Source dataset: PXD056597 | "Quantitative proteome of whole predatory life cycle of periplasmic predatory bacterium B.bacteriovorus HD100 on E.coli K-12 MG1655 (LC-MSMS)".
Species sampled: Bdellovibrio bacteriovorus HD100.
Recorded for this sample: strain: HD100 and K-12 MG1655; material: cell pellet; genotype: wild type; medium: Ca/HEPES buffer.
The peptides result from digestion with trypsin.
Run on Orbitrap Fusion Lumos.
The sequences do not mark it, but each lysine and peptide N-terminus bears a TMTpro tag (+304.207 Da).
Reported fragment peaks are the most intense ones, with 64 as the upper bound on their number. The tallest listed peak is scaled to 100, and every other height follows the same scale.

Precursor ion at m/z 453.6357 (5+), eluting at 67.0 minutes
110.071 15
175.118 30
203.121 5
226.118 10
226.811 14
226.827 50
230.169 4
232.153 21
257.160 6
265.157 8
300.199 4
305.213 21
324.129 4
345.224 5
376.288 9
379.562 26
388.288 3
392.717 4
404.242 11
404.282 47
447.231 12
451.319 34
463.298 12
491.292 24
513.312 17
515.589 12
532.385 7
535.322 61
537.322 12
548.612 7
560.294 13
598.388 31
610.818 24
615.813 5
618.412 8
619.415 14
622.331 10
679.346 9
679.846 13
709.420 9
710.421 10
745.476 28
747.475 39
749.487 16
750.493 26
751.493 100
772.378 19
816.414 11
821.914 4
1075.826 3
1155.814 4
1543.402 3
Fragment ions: 175.118 = y1, 816.414 = y6, 560.294 = y8^2, 610.818 = y9^2, 679.346 = y10^2, 772.378 = y12^2, 491.292 = b1, 622.331 = b2, 463.298 = a1, 110.071 = imm(H), 305.213 = whole tag, 679.846 = y10^2+i
Best hit: WMVGEHTFRPPYFHR
Confidence in the match: firm
Elemental formula: C101[13C]7H151N27[15N]2O23S
Monoisotopic mass: 2263.1434 Da
Share of listed intensity explained: 22%
Backbone bonds with an ion: 8 of 14
Observed mass: 2263.142 Da
Stretches of unproven order: G4-E5, F8-R9, P10-H14